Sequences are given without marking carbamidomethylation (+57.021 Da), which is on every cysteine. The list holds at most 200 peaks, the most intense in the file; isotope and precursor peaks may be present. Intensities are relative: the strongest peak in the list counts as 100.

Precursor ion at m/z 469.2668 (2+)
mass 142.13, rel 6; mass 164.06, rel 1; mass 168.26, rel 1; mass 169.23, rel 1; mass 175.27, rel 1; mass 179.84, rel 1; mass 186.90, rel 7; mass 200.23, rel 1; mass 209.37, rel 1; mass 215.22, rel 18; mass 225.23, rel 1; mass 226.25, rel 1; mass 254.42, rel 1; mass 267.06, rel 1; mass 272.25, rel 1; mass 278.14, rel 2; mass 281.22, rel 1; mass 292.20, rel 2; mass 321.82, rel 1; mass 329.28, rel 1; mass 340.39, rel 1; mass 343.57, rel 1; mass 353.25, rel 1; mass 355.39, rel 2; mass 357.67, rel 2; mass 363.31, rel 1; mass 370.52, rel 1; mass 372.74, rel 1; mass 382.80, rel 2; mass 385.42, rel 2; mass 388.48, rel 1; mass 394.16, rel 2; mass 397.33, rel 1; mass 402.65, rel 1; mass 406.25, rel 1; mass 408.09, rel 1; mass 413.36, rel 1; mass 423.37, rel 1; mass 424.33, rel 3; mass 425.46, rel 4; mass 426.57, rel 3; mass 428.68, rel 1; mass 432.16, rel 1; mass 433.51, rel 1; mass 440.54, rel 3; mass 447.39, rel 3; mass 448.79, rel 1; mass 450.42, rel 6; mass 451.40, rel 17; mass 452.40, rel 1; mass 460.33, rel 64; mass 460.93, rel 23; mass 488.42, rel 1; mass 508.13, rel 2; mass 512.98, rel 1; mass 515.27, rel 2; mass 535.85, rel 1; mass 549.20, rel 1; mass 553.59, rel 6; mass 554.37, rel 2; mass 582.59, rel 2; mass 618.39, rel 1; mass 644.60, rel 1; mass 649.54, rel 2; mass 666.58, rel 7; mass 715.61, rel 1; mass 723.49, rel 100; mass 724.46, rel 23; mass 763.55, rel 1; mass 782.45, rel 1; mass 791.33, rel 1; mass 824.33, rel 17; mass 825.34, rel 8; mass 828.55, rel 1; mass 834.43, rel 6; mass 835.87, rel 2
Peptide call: ITGLQFMK - confident, 99%
Chemical formula: C43H72N10O11S | Calculated mass: 936.5103 Da | Error: +9.3 ppm | Backbone bonds with an ion: 5 of 7 | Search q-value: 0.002 | Stretches of unproven order: F6-K8
Labelled peaks: 215.22: b2, 385.42: b4, 425.46: y3, 460.33: parent-H2O^2, 553.59: y4, 666.58: y5, 723.49: y6, 724.46: y6 iso1, 824.33: y7, 825.34: y7 iso1

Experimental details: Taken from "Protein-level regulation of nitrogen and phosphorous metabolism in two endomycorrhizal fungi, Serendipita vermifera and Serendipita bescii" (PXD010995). Sampled organism(s): Serendipita vermifera MAFF 305830. The proteins underwent trypsin digestion. Fragment masses are of low resolution, good to about 0.5 m/z.